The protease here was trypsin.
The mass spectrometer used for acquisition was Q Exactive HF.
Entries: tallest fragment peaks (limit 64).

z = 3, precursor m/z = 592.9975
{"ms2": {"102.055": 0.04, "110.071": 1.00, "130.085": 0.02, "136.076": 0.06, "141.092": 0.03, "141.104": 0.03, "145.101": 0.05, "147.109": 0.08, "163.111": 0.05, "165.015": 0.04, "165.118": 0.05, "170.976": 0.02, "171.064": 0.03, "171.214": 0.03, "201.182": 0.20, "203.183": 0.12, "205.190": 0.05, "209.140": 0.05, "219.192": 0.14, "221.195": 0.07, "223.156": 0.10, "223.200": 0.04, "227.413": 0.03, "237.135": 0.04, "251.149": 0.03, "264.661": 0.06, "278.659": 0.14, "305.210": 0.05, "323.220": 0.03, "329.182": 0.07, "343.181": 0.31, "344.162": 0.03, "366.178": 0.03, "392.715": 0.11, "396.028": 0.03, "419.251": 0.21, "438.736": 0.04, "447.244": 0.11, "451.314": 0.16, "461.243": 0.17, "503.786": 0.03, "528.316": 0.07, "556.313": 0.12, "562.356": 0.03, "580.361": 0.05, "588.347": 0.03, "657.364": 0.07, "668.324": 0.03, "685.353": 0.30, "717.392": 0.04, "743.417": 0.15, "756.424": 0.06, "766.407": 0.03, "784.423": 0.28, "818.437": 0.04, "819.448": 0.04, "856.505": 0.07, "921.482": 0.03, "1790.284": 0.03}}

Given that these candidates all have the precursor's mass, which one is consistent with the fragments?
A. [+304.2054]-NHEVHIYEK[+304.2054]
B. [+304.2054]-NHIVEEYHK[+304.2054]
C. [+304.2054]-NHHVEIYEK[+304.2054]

Option A. Matches among the b and y ions: 13 for A, 4 for B and 9 for C.

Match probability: 0.99
Peaks accounted for:
ion	m/z
imm E	102.055
imm H	110.071
imm Y	136.076
internal-VH-CO	209.140
internal-HI-CO	223.156
internal-VH	237.135
internal-HI	251.149
b2++	278.659
intact tag	305.210
b3++	343.181
internal-HEV	366.178
b4++	392.715
b1+	419.251
y1+	451.314
b5++	461.243
a2+	528.316
b2+	556.313
y2+	580.361
a3+	657.364
b3-NH3+	668.324
b3+	685.353
y3+	743.417
a4+	756.424
b4-H2O+	766.407
b4+	784.423
y4+	856.505
b5+	921.482